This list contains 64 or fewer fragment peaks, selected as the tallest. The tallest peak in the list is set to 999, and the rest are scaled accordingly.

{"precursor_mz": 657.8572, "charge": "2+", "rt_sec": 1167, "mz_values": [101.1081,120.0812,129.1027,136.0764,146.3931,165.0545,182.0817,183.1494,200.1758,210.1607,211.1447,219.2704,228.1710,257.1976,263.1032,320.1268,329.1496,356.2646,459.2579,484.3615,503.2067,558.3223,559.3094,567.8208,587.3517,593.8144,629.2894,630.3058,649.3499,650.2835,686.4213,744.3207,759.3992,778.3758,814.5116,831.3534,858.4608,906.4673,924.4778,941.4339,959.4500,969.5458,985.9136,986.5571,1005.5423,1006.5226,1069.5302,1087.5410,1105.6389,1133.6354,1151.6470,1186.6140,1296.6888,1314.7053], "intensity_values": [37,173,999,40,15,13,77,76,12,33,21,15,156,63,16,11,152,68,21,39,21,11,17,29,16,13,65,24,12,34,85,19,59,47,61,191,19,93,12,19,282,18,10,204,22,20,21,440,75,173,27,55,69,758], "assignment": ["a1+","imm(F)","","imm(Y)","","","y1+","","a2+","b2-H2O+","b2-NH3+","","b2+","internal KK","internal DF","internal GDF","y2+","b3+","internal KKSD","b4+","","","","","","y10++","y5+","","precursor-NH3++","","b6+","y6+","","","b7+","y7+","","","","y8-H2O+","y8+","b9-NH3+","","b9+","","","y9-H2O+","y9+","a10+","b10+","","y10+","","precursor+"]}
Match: KVKKSDKGDFY
Match confidence: 0.99
Monoisotopic mass: 1313.6980 Da; Precursor error: +1.4 ppm; Explained intensity: 67%; Cleavages seen: 9 of 10; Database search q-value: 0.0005; Taxon: Homo sapiens; Measured neutral mass: 1313.700 Da

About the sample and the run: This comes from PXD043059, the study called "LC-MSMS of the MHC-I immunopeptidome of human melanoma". Source species: Homo sapiens. Experimental condition: extract: MHC class I immunoprecipitated peptides. These are peptides measured without any protease digest. Data were collected on orbitrap.